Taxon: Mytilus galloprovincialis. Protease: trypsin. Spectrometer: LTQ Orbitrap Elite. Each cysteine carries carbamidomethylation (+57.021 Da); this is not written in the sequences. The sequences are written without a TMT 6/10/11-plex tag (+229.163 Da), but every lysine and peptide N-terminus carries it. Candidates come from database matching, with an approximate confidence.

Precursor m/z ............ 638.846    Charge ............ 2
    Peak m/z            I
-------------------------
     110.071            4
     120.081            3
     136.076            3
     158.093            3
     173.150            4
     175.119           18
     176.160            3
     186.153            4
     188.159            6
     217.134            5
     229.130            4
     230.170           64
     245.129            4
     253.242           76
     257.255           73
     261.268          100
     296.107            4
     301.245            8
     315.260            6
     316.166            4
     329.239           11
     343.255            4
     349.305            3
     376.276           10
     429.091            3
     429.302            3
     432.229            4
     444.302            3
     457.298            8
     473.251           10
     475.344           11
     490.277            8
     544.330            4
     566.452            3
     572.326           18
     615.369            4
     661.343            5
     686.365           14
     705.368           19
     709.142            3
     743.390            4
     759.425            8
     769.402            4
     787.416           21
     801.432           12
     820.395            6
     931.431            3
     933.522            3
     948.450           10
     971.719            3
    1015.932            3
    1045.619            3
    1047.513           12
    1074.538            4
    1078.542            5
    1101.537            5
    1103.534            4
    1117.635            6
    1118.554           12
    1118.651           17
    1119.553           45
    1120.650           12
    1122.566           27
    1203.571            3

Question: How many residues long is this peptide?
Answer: A total of 9 residues.

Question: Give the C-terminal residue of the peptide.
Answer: R = arginine.

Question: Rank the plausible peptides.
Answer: VQDNTPFAR
ID confidence: high
Other possibilities: none found

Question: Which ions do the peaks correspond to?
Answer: 120.08 imm(F), 158.09 y1-17, 175.12 y1, 229.13 y2-17, 230.17 whole tag, 301.25 a1, 316.17 internal-PFA, 329.24 b1, 429.30 a2, 457.30 b2, 473.25 y4-17, 490.28 y4, 544.33 a3, 572.33 b3, 686.37 b4, 705.37 y6, 759.43 a5, 769.40 b5-18, 787.42 b5, 820.40 y7, 931.43 y8-17, 948.45 y8

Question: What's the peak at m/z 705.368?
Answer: You are looking at y6 at m/z 705.368, which corresponds to the last 6 residues (NTPFAR), charge 1+.